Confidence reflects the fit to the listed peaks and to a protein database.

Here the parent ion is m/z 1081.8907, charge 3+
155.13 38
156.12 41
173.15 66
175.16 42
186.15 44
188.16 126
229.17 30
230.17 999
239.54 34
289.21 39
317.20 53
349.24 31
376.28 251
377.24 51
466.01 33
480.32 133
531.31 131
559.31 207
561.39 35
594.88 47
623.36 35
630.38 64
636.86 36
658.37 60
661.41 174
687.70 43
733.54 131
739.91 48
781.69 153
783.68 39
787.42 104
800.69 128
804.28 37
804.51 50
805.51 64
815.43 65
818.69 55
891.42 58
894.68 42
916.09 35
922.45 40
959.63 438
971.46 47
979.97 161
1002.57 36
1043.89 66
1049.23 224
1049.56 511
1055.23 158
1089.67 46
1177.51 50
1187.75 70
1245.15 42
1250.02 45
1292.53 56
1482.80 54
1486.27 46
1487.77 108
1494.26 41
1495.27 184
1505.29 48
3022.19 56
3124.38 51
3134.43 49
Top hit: [TMT6plex]-SNQVEEK[TMT6plex]S[Phospho]EGEGEDVEPEK[TMT6plex]K[TMT6plex] (90%)
Molecular formula: C123[13C]16H228N29[15N]4O52P; Mass error: +4.2 ppm; Cleavages seen: 9 of 19; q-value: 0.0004
Peaks accounted for:
230.17 → intact tag
289.21 → a1
317.20 → b1
376.28 → y1
480.32 → y4^2
531.31 → a3
559.31 → b3
630.38 → a4
658.37 → b4
733.54 → y2
787.42 → b5
922.45 → b13-98^2
959.63 → y4
971.46 → b13^2
979.97 → b14-98^2
1049.23 → precursor-98^3
1187.75 → y6

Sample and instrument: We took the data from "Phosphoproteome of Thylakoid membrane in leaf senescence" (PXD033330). Biological source: Arabidopsis thaliana. The study asks how the thylakoid kinase STN7 affects leaf senescence in Arabidopsis. Thylakoid membrane proteomes and phosphoproteomes from wild type and stn7 mutant leaves across senescence were compared using 6-plex TMT labelling, with all conditions mixed in each run. Cleaved with trypsin. Instrument: Q Exactive.